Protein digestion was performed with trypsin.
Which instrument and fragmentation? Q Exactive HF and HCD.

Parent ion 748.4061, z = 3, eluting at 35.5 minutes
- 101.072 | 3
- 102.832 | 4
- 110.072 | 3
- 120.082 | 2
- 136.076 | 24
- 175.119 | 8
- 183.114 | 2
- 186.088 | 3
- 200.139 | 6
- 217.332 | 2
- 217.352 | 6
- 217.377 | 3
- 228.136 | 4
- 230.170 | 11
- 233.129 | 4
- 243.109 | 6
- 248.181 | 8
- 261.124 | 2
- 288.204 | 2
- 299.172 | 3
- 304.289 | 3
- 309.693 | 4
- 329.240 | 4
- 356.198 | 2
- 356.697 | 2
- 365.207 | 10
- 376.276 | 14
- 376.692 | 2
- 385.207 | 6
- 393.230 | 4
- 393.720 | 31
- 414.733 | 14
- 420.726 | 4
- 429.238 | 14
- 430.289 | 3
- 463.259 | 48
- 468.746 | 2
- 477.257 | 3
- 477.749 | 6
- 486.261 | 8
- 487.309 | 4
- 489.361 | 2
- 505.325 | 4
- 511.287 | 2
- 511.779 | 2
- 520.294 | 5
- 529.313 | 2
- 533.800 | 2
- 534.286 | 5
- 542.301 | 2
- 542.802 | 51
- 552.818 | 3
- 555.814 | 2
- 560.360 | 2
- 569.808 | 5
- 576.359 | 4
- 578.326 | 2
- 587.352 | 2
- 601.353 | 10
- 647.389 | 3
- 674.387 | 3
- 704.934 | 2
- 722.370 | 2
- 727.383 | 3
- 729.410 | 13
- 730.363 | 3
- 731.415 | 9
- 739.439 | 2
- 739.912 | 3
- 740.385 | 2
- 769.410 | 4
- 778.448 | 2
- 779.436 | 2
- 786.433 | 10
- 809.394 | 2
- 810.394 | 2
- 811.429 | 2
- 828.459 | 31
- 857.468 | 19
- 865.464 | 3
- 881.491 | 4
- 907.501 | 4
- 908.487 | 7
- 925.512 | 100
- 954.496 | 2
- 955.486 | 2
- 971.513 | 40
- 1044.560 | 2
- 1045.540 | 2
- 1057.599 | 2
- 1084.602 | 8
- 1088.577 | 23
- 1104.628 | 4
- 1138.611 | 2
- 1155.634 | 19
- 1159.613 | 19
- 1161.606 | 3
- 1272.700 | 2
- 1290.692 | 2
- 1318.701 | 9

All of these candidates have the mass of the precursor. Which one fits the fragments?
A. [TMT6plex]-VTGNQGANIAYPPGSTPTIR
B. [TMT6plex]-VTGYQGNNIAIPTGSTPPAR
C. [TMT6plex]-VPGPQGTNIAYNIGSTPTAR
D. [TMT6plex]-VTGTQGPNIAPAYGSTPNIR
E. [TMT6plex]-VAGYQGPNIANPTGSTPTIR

A. Matched ions (b and y): 22 for A, 5 for B, 2 for C, 5 for D and 6 for E.

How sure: 99%
Fragment assignments:
925.51	y9
463.26	y9++
971.51	b8
828.46	y8
136.08	immonium Y
1088.58	y10
857.47	b7
1159.61	y11
1155.63	b10
414.73	y8++
729.41	b5
230.17	tag ion
601.35	b4
786.43	b6
1318.70	b11
1084.60	b9
175.12	y1
908.49	y9-NH3
200.14	int(NI-CO)
243.11	int(NQ)
907.50	y9-H2O
329.24	b1
228.14	int(NI)
233.13	int(YP-CO)
769.41	b6-NH3
487.31	b3
430.29	b2
299.17	int(ANI)
101.07	immonium Q
186.09	int(QG)
674.39	y6
1138.61	b10-NH3
261.12	int(YP)
811.43	y8-NH3
288.20	y2
1272.70	y12
587.35	y5
Further peaks fit a co-eluting peptide: [TMT6plex]-TEFDSC[Carbamidomethyl]DQYSMAAEK[TMT6plex]/3 at m/z 747.35, with y1 376.28, y3 576.36, y4 647.39, b5 809.39, y6 865.46